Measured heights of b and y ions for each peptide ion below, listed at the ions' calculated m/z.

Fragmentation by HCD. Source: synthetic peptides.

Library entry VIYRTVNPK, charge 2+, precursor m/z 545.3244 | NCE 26
  (147.113;8) y1
  (213.160;13) b2
  (244.166;63) y2
  (358.208;11) y3
  (423.745;3) b7^2
  (439.248;8) y7^2
  (495.790;10) y8^2
  (558.325;2) y5
  (732.440;19) b6
  (846.483;100) b7
  (877.489;26) y7

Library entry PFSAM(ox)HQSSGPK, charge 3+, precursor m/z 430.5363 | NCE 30
  (147.113;20) y1
  (244.166;28) y2
  (245.128;32) b2
  (301.187;18) y3
  (344.150;10) b6^2
  (370.688;43) y7^2
  (388.219;19) y4
  (403.198;29) b4
  (444.206;12) y8^2
  (475.251;54) y5
  (479.724;41) y9^2
  (523.240;100) y10^2
  (550.233;9) b5
  (596.774;87) y11^2
  (603.310;58) y6
  (740.369;46) y7

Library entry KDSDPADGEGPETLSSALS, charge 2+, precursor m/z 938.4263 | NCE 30
  (219.134;34) y2
  (244.129;6) b2
  (290.171;4) y3
  (331.161;4) b3
  (377.203;5) y4
  (446.188;74) b4
  (464.235;5) y5
  (535.225;5) b11^2
  (543.241;3) b5
  (577.319;2) y6
  (599.747;22) b12^2
  (614.278;22) b6
  (650.270;100) b13^2
  (706.812;60) b14^2
  (729.305;49) b7
  (750.328;34) b15^2
  (786.326;9) b8
  (793.844;10) b16^2
  (829.363;27) b17^2
  (885.905;12) b18^2
  (904.462;4) y9
  (915.369;55) b9
  (961.484;5) y10
  (972.391;28) b10
  (1198.486;25) b12
  (1299.534;17) b13
  (1412.618;12) b14
  (1430.665;2) y15
  (1499.650;3) b15

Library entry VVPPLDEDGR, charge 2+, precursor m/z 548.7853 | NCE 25
  (175.119;1) y1
  (199.144;3) b2
  (232.140;1) y2
  (296.197;1) b3
  (347.167;1) y3
  (352.664;1) y6^2
  (401.190;2) y7^2
  (449.717;100) y8^2
  (476.210;1) y4
  (499.251;1) y9^2
  (591.237;1) y5
  (704.321;1) y6
  (801.374;2) y7
  (898.427;7) y8

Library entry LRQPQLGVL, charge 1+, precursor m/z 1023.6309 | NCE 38
  (270.192;35) b2
  (398.251;24) b3
  (495.304;14) b4
  (626.387;21) y6
  (736.446;9) b6
  (910.547;100) y8

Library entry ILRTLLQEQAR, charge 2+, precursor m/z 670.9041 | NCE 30
  (175.119;82) y1
  (227.175;18) b2
  (374.215;40) y3
  (383.277;45) b3
  (484.300;16) b8^2
  (557.820;17) y9^2
  (631.316;47) y5
  (710.492;42) b6
  (744.400;42) y6
  (857.484;15) y7
  (958.532;100) y8
  (967.594;89) b8
  (1095.652;20) b9
  (1166.689;46) b10

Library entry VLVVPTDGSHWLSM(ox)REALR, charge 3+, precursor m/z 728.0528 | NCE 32
  (175.119;14) y1
  (213.160;63) b2
  (288.203;2) y2
  (312.228;38) b3
  (359.240;3) y3
  (411.297;2) b4
  (696.370;3) b13^2
  (729.867;23) y12^2
  (787.381;6) y13^2
  (837.904;12) y14^2
  (886.431;100) y15^2
  (912.459;2) b16^2
  (935.965;18) y16^2
  (985.499;25) y17^2

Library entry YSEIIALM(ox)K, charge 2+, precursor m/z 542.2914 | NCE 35
  (147.113;100) y1
  (251.103;44) b2
  (294.148;39) y2
  (380.145;21) b3
  (407.232;24) y3
  (478.269;55) y4
  (493.229;12) b4
  (591.353;40) y5
  (704.438;15) y6
  (833.480;19) y7
  (920.512;21) y8

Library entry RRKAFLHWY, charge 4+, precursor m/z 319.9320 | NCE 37
  (157.108;31) b2^2
  (182.081;100) y1
  (221.156;43) b3^2
  (256.674;28) b4^2
  (303.856;16) b7^3
  (313.210;41) b2
  (330.209;95) b5^2
  (386.751;83) b6^2
  (455.280;51) b7^2
  (505.219;8) y3
  (512.342;42) b4
  (659.410;76) b5
  (772.494;85) b6